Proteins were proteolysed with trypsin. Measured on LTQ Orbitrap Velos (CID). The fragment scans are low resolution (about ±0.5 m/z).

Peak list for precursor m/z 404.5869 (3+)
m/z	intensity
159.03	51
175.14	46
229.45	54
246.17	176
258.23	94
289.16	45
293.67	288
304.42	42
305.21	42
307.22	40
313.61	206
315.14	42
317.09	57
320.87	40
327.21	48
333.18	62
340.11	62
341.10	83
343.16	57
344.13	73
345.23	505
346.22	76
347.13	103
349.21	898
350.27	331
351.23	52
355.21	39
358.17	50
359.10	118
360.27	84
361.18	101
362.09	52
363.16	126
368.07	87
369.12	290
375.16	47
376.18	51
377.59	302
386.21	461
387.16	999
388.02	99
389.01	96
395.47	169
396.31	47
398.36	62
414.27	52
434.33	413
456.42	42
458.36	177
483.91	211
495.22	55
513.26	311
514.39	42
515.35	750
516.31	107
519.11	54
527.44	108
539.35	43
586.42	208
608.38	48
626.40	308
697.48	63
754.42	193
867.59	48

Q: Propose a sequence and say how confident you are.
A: ASAALVLAGLVAR (0.99)

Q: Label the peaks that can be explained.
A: {"y(1)": 175.14, "y(2)": 246.17, "y(3)": 345.23, "y(4)": 458.36, "y(5)": 515.35, "y(5)++": 258.23, "y(6)": 586.42, "y(6)++": 293.67, "y(9)++": 456.42, "y(11)++": 527.44, "b(2)": 159.03, "b(5)": 414.27, "b(6)": 513.26, "b(7)": 626.40, "b(7)++": 313.61, "b(8)": 697.48, "b(8)++": 349.21, "b(9)": 754.42, "b(9)++": 377.59, "b(10)": 867.59, "b(10)++": 434.33, "b(11)++": 483.91, "y(3)-H2O": 327.21, "b(7)-H2O": 608.38, "a(5)": 386.21, "b(6) iso1": 514.39, "y(5) iso1": 516.31}

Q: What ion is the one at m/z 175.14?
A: m/z 175.14 is identified as y(1), representing the last residue (R), charge 1+.

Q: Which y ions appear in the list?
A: y1, y2, y3, y4, y5, y6, y9 and y11.

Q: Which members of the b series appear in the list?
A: b2, b5, b6, b7, b8, b9, b10 and b11.